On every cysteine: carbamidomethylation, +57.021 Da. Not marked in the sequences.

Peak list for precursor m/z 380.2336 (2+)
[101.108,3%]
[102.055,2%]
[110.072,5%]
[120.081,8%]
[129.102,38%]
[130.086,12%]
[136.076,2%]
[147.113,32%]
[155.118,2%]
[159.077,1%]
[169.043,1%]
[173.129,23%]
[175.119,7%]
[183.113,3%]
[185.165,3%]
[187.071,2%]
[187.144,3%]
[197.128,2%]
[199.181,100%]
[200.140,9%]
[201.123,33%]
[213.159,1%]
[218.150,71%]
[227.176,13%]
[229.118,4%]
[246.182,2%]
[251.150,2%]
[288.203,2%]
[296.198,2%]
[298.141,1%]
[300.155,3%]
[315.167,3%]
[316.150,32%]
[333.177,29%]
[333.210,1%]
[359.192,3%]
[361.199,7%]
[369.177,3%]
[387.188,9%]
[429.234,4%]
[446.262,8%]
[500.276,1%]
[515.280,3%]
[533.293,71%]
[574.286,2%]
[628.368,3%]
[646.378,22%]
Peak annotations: {"y1 +K": 147.11, "y2 +A": 218.15, "y3 +D": 333.18, "y4 +L": 446.26, "y5 +S": 533.29, "y6 +I": 646.38, "b2 +II": 227.18, "y1-H2O": 129.10, "y1-NH3": 130.09, "y2-H2O": 200.14, "y2-NH3": 201.12, "y3-H2O": 315.17, "y3-NH3": 316.15, "y4-NH3": 429.23, "y5-H2O": 515.28, "y6-H2O": 628.37, "b3-H2O": 296.20, "a2": 199.18, "internal DA-CO": 159.08, "internal DA": 187.07, "internal LD": 229.12, "internal LDA": 300.16, "internal SLDA": 387.19, "imm(K)": 101.11}
ID: IISLDAK
Certainty: 90%
Modified residues: none | Elemental formula: C34H62N8O11 | Precursor mass error: -1.5 ppm | Share of listed intensity explained: 85% | Backbone bonds with an ion: 6 of 6 | Neutral mass: 758.453 Da

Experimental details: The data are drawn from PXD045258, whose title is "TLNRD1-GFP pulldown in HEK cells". The sample was taken from Homo sapiens. Recorded for this sample: strain: HEK293T; material: cell lysate; genotype: transient expression of GFP-TLNRD1; treatment: GFP-TLNRD1 bait; medium: DMEM with 10% fetal bovine serum; extract: GFP-Trap pulldown. Proteins were cut into peptides with trypsin. The mass spectrometer used was Orbitrap Fusion Lumos, with HCD as the fragmentation method.